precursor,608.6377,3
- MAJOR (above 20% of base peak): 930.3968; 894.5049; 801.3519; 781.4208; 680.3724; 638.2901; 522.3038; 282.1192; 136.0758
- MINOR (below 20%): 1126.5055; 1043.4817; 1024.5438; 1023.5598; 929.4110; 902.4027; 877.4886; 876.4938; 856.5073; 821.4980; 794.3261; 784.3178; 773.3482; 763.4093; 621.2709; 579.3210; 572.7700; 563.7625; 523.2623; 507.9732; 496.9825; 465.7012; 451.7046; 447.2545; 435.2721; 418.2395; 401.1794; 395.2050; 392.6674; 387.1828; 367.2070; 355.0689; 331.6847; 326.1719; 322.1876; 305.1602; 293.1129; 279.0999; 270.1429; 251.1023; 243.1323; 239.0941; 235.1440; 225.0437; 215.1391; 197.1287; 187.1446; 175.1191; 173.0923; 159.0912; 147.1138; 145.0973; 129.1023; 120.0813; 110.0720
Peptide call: SGHIQDYQ[Deamidated]ITASSIFR (almost certain, 99%)
Modified residues: deamidation on Q8; Elemental formula: C80H122N22O27; Theoretical neutral mass: 1822.8850 Da; Precursor mass error: +3.4 ppm; Cleavages seen: 12 of 15; Protein match: EGF-like repeat and discoidin I-like domain-containing protein 3 (EDIL3, O43854); Location: 327-342; Species: Homo sapiens; Order not shown by the fragments: S1-H3, A11-S12
Interpreted peaks: 110.0720 = immonium H, 120.0813 = immonium F, 136.0758 = immonium Y, 145.0973 = internal TA-CO, 173.0923 = internal TA, 175.1191 = y1, 187.1446 = internal IT-CO, 197.1287 = internal IT-H2O, 215.1391 = internal IT, 243.1323 = internal Q[Deamidated]I, 251.1023 = internal DY-CO, 279.0999 = internal DY, 282.1192 = b3, 293.1129 = internal YQ[Deamidated], 305.1602 = y2-NH3, 322.1876 = y2, 331.6847 = y6-H2O(2+), 367.2070 = a4, 392.6674 = b7-NH3(2+), 395.2050 = b4, 401.1794 = b7(2+), 435.2721 = y3, 465.7012 = b8(2+), 522.3038 = y4, 523.2623 = b5, 563.7625 = b10-H2O(2+), 572.7700 = b10(2+), 638.2901 = b6, 680.3724 = y6, 763.4093 = y7-H2O, 781.4208 = y7, 801.3519 = b7, 876.4938 = y8-H2O, 894.5049 = y8, 902.4027 = a8, 930.3968 = b8, 1043.4817 = b9

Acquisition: Sample species: Homo sapiens. The proteins were cleaved with trypsin. The peptide ions were fragmented by HCD.